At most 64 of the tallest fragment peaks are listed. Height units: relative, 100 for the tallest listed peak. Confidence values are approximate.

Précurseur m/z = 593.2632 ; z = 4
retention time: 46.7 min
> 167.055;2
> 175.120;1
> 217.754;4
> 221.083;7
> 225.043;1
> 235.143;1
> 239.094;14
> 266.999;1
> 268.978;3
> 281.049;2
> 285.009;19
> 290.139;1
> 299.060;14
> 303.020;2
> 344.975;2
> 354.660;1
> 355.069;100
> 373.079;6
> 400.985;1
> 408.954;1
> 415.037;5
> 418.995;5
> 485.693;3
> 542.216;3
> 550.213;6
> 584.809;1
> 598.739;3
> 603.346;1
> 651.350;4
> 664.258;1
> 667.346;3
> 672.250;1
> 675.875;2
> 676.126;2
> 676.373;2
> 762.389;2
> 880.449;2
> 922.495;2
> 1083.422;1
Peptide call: RNGHNEM(+15.99)DEPM(+15.99)FTQPLMYK (strong)
Mass error: -0.1 ppm | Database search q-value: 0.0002 | Organism: Mus musculus | Neutral mass: 2369.024 Da
Interpreted peaks: {"651.350": "y5", "880.449": "y7", "290.139": "b5(2+)", "354.660": "b6(2+)", "485.693": "b8(2+)", "550.213": "b9(2+)", "598.739": "b10(2+)", "672.250": "b11(2+)", "762.389": "y6-NH3"}

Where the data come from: Organism of origin: Mus musculus. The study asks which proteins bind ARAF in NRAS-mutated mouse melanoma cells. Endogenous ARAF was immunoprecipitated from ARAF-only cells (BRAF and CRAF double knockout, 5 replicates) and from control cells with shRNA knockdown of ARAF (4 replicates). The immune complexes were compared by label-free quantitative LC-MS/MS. Conditions of this sample: strain: NRAS-mutated mouse melanoma cells; material: cultured melanoma cells; medium: HAM F-12 with 10% fetal bovine serum; extract: anti-ARAF immunoprecipitation, on-bead tryptic digest. Digestion protease: trypsin. The spectra come from Q Exactive HF-X, and fragmentation was by HCD.